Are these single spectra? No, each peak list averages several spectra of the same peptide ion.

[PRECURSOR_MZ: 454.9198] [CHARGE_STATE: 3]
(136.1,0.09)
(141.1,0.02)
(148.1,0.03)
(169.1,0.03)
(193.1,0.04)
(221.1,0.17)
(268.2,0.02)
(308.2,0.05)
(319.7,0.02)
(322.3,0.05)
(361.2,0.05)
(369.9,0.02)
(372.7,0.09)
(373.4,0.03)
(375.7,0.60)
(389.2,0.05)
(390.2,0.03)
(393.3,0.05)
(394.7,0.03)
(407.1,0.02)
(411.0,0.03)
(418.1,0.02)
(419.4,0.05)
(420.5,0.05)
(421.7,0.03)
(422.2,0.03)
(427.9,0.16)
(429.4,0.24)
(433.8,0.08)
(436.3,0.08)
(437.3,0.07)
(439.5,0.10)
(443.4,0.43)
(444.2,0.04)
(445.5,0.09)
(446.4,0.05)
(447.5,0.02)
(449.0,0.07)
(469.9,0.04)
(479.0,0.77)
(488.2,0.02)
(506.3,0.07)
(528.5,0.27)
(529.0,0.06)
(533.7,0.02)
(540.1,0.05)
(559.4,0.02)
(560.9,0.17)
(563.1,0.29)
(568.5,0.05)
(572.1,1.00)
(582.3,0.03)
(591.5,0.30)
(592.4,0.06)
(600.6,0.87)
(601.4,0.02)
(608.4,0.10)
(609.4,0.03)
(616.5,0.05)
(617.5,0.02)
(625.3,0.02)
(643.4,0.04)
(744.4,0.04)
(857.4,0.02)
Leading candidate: YGSVVLTHIVM[+15.9949]K
ID confidence: high
Modifications: oxidation on M11; Share of listed intensity explained: 58%; Cleavages seen: 7 of 11; From protein: Large ribosomal subunit protein eL14 (rpl14, O94238); Organism: Schizosaccharomyces pombe; Stretches of unproven order: V5-L6, H8-I9, V10-K12
Peak assignments: 572.1 (y10++) | 600.6 (y11++) | 479.0 (y8++) | 591.5 (y11-H2O++) | 563.1 (y10-H2O++) | 528.5 (y9++) | 429.4 (b8++ or y7++) | 221.1 (b2) | 136.1 (imm(Y)) | 372.7 (y6++) | 308.2 (b3) | 393.3 (y3) | 389.2 (b4-H2O) | 744.4 (y6) | 643.4 (y5) | 193.1 (a2) | 407.1 (b4)

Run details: Species: Schizosaccharomyces pombe. Which fragmentation method? CID. Fragment tolerance: 0.5 m/z.